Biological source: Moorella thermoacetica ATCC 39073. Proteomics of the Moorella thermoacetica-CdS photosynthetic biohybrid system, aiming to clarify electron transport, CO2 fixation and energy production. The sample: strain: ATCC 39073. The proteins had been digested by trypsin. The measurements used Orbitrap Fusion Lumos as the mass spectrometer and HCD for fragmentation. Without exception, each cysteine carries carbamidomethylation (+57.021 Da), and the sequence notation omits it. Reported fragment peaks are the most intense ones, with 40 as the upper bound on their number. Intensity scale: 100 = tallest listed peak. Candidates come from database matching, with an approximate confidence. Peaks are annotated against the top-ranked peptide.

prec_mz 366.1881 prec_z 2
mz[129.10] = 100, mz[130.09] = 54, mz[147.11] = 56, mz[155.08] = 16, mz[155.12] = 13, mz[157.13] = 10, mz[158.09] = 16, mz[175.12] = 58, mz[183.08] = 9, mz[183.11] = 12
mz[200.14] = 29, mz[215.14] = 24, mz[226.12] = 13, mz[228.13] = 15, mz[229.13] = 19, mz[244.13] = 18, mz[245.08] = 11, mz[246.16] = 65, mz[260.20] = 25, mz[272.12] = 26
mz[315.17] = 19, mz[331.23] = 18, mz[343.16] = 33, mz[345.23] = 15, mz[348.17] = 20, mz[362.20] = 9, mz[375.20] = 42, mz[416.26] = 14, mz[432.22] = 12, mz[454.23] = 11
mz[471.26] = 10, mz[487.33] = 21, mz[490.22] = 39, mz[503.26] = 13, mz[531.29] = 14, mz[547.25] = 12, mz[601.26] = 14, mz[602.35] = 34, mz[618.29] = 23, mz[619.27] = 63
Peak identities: 175.12 y1, 246.16 y2, 345.23 y3, 416.26 y4, 531.29 y5, 158.09 y1-NH3, 229.13 y2-NH3, 183.08 b2-H2O
Peptide: EADAVAR - 99%
Calculated mass: 730.3610 Da | Matched intensity: 20% | Backbone bonds with an ion: 5 of 6 | Neutral mass: 730.362 Da | Order not shown by the fragments: E1-A2